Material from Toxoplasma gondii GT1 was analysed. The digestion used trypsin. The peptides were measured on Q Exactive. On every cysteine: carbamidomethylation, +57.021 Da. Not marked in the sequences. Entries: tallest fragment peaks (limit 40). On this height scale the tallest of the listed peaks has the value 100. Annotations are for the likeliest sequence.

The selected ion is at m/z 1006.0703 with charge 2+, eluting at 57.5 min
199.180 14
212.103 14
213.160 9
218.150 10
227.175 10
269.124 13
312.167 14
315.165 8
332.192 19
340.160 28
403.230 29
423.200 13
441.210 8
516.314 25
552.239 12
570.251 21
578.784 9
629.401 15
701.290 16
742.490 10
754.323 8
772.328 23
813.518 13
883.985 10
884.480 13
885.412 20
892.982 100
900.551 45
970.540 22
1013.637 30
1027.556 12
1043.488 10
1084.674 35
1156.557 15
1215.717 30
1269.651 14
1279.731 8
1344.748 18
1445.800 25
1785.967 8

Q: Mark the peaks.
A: y2 +AK 218.150, y3 +N 332.192, y4 +A 403.230, y5 +L 516.314, y6 +L 629.401, y7 +L 742.490, y8 +A 813.518, y9 +S 900.551, y10 +I 1013.637, y11 +A 1084.674, y12 +M 1215.717, y13 +E 1344.748, y14 +T 1445.800, y19++ 892.982, b2 +LL 227.175, b14 1269.651, y3-NH3 315.165, y19-H2O++ 883.985, a2 199.180, internal-PGG 212.103, internal-PGGG 269.124, internal-PGGGA 340.160, internal-PGGGAT 441.210, y19-H2O++ isotope 884.480

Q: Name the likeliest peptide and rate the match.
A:
  LLPGGGATEMAISALLLANAK, probability 0.99

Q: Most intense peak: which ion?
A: The peak at m/z 892.982 is y19++: the last 19 residues (PGGGATEMAISALLLANAK), charge 2+.